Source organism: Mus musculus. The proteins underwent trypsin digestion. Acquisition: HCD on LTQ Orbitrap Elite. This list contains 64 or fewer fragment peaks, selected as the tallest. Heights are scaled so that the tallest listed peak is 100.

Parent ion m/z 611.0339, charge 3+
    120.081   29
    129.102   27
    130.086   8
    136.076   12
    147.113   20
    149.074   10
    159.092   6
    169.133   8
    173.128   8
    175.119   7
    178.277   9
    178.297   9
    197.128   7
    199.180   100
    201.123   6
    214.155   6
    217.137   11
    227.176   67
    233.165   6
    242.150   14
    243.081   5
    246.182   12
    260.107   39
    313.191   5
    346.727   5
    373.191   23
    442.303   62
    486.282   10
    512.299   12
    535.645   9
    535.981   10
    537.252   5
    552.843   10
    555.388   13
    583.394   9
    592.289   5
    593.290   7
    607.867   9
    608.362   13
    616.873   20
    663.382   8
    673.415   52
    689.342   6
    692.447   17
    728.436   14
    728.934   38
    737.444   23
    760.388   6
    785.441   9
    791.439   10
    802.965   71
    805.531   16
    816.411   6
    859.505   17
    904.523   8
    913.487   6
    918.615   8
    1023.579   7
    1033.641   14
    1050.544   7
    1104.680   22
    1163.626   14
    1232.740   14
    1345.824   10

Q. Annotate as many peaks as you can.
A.
129.102	y1-H2O
130.086	y1-NH3
147.113	y1
169.133	int PV-CO
173.128	y3++
197.128	int PV
199.180	a2
214.155	int QL-CO
227.176	b2
242.150	int QL
246.182	y2
260.107	int MQ
346.727	y6++
373.191	int LMQ
442.303	y4
535.645	y14+++
535.981	y14+++ 13C
552.843	y10++
555.388	y5
607.867	y11-H2O++
608.362	y11-NH3++
616.873	y11++
673.415	y12++
692.447	y6
728.436	y13-H2O++
728.934	y13-NH3++
737.444	y13++
802.965	y14++
805.531	y7
859.505	y15++
913.487	b8
918.615	y8
1033.641	y9
1104.680	y10
1232.740	y11
1345.824	y12

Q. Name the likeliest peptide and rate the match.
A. ILMQLQADILHIPVVK, high, 99%